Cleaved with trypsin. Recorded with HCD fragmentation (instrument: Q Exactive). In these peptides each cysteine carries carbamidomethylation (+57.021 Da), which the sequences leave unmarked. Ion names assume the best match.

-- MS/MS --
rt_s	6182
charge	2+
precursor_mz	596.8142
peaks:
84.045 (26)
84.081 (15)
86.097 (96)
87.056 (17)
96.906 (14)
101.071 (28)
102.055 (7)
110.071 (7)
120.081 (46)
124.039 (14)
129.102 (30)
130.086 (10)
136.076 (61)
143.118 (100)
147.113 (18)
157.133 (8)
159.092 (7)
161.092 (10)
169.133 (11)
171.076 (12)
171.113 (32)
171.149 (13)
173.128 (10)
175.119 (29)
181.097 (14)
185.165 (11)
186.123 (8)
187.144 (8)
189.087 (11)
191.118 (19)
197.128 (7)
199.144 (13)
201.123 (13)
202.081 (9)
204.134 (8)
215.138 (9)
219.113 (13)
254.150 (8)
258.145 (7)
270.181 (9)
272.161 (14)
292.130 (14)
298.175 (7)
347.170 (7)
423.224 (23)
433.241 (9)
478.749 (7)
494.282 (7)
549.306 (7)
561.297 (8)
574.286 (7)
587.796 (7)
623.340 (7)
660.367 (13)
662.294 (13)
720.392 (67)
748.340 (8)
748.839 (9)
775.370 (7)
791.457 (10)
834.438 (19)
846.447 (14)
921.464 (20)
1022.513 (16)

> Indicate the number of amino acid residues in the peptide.
Residue count: 11.

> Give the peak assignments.
84.045: imm E-H2O, 84.081: imm K-NH3, 86.097: imm L/I, 87.056: imm N, 102.055: imm E, 120.081: imm F, 129.102: y_1-H2O, 130.086: y_1-NH3, 143.118: a_2, 147.113: y_1, 161.092: internal TS-CO, 171.076: internal TS-H2O, 171.113: b_2, 173.128: internal SI-CO, 187.144: internal IT-CO, 189.087: internal TS, 197.128: internal IT-H2O, 201.123: internal SI, 202.081: internal SN, 215.138: internal IT, 254.150: b_3-H2O, 258.145: y_2-H2O, 272.161: b_3, 298.175: internal PSI, 423.224: y_3, 574.286: internal PSIFE, 623.340: y_5, 720.392: y_6, 834.438: y_7, 921.464: y_8, 1022.513: y_9

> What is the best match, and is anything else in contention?
GITSNPSIFEK (99%)